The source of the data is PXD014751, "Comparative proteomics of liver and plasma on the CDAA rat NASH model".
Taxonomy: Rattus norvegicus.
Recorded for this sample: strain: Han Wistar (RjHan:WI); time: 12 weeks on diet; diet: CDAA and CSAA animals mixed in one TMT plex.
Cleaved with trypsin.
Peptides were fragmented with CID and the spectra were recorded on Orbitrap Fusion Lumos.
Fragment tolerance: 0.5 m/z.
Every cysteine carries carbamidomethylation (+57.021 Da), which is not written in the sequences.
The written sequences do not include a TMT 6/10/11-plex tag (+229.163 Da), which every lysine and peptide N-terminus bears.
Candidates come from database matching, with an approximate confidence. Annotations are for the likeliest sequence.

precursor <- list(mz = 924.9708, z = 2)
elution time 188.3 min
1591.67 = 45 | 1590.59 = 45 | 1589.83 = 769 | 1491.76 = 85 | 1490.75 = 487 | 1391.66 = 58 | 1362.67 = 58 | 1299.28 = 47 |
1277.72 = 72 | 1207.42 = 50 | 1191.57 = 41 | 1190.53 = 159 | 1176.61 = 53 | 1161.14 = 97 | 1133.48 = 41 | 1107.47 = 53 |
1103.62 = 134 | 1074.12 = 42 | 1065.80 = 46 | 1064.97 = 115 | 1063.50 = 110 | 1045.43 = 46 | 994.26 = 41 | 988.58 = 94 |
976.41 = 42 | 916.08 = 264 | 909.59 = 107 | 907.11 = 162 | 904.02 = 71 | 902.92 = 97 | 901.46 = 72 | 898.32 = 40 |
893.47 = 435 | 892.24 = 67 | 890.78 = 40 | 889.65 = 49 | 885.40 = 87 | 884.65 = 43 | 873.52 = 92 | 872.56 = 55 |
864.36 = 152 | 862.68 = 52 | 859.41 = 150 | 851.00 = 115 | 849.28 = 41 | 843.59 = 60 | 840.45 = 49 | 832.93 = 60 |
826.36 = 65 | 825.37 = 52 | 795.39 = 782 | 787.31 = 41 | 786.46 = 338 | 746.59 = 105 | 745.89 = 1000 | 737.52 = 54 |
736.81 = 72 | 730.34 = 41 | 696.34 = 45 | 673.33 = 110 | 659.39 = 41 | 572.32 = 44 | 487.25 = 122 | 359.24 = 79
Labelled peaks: 359.24 (y3+) | 572.32 (y5+) | 659.39 (y6+) | 746.59 (y7+) | 976.41 (y9+) | 1063.50 (y10+) | 1176.61 (y11+) | 1362.67 (y13+) | 487.25 (b3+) | 673.33 (b5+) | 786.46 (b6+) | 873.52 (b7+) | 988.58 (b8+) | 1103.62 (b9+) | 1190.53 (b10+) | 1277.72 (b11+) | 1391.66 (b12+) | 1490.75 (b13+) | 1589.83 (b14+) | 843.59 (y8-H2O+) | 1045.43 (y10-H2O+) | 916.08 (prec-H2O++) | 787.31 (b6+ 13C) | 1191.57 (b10+ 13C) | 1491.76 (b13+ 13C)
Best candidate: SAVGELSDDSSNVVQL (99%)
PTMs: only the fixed ones
Theoretical neutral mass: 1847.9315 Da
Intensity explained: 43%
Cleavages seen: 11 of 15
Taxon: Rattus norvegicus
Neutral mass: 1847.927 Da
Peptide ends: one end was not made by the enzyme
Stretches of unproven order: S1-V3, G4-E5, Q15-L16